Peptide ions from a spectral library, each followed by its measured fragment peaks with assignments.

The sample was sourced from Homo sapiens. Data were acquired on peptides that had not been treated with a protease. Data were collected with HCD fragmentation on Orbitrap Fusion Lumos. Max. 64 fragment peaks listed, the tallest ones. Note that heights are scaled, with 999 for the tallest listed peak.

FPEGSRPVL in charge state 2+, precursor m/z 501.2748
(120.081 191) F immonium
(129.102 19)
(132.102 69) y1
(136.076 57)
(157.134 15)
(165.055 64)
(169.133 17) internal-PV-CO
(182.081 131)
(197.129 23) internal-PV
(199.108 78) internal-PE-CO
(217.134 126) a2
(227.103 121) internal-PE
(229.118 12)
(242.150 19)
(243.134 40)
(245.128 75) b2
(281.150 23)
(328.224 15) y3
(347.697 20)
(348.195 20)
(354.164 17)
(362.193 57)
(371.197 25)
(374.171 27) b3
(412.194 18)
(418.735 58) y8-H2O++
(421.729 15)
(427.740 999) y8++
(430.204 14) internal-EGSR
(435.726 20) b8++
(444.732 13)
(453.209 17)
(478.719 17)
(525.276 13)
(527.259 15) internal-PEGSR
(538.299 14)
(566.294 27)
(571.357 29) y5
(595.311 40)
(596.312 46)
(612.336 14)
(613.340 24)
(623.315 93)
(626.329 14)
(628.378 429) y6
(642.310 12)
(643.313 20)
(644.339 14)
(658.250 32)
(674.327 13) b6
(694.389 51)
(704.374 16)
(715.330 36)
(722.384 219)
(723.377 45)
(724.371 79)
(739.410 48) y7-H2O
(741.393 16)
(757.421 638) y7
(793.460 16)
(821.452 75)
(852.431 39) b8-H2O
(854.474 229) y8
(872.351 16)
Assignment confidence: very high

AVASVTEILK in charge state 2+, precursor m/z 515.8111
(110.071 54)
(120.081 143)
(123.117 40)
(129.102 144) y1-H2O
(132.102 83)
(133.086 63)
(136.076 129)
(143.118 653) a2
(147.113 56) y1
(171.076 41)
(171.113 323) b2
(173.128 56) internal-VT-CO
(178.213 74)
(178.223 55)
(181.097 38)
(187.107 41) internal-SV
(197.129 38)
(201.124 310) internal-VT
(202.107 328)
(211.108 36)
(229.119 110)
(237.124 72)
(239.114 35)
(242.150 78) b3
(243.135 46) internal-EI
(260.197 98) y2
(272.161 49)
(284.161 38)
(284.186 35)
(358.197 159)
(373.283 39) y3
(392.708 56)
(432.257 80)
(470.228 50)
(481.172 37)
(485.285 40)
(488.237 48)
(497.242 36)
(498.233 35)
(498.269 121)
(502.327 62) y4
(531.220 216)
(545.342 39)
(581.268 59)
(583.311 56)
(585.372 102)
(601.319 39)
(603.372 182) y5
(618.336 79)
(690.403 93)
(700.401 44)
(702.438 85) y6
(715.388 273)
(732.414 44)
(745.457 90)
(760.411 71)
(767.433 82)
(789.471 307) y7
(799.446 40)
(802.422 123)
(803.493 54)
(842.498 64) y8-H2O
(843.364 313)
(860.509 999) y8
Assignment confidence: very high